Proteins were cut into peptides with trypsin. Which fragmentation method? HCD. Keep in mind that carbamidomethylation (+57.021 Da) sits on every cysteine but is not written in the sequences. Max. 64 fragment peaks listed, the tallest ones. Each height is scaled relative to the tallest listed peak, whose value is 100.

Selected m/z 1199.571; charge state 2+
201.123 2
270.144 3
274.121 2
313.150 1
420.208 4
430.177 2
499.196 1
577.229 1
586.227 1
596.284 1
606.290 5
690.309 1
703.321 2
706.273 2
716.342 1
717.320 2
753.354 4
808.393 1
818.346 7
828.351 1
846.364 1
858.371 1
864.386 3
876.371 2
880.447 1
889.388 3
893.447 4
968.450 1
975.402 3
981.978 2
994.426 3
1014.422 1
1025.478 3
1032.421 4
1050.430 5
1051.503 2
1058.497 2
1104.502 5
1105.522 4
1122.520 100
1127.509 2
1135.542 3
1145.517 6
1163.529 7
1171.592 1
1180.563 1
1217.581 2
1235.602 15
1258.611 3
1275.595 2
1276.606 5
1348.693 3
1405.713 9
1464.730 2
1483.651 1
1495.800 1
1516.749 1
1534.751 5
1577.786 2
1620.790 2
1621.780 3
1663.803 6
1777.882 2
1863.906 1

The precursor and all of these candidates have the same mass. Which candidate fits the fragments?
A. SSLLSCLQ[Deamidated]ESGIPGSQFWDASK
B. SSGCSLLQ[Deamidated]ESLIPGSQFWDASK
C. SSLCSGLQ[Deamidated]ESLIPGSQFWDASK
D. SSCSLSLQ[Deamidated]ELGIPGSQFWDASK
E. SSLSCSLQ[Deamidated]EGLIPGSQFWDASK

Choice E, SSLSCSLQ[Deamidated]EGLIPGSQFWDASK.

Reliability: firm
Assignments: 1122.520 (y10), 1235.602 (y11), 1405.713 (y13), 1163.529 (b11), 1663.803 (y15), 1145.517 (b11-H2O), 1050.430 (b10), 606.290 (y5), 1534.751 (y14), 1104.502 (y10-H2O), 1276.606 (b12), 753.354 (y6), 420.208 (y4), 1032.421 (b10-H2O), 864.386 (b8), 270.144 (b3-H2O), 975.402 (b9-H2O), 1025.478 (y9), 1348.693 (y12), 1258.611 (b12-H2O), 703.321 (int PGSQFW), 717.320 (b7-H2O), 1217.581 (y11-H2O), 201.123 (int SL), 880.447 (y16-NH3²⁺), 846.364 (b8-H2O), 1516.749 (y14-H2O), 968.450 (y8), 1863.906 (y17)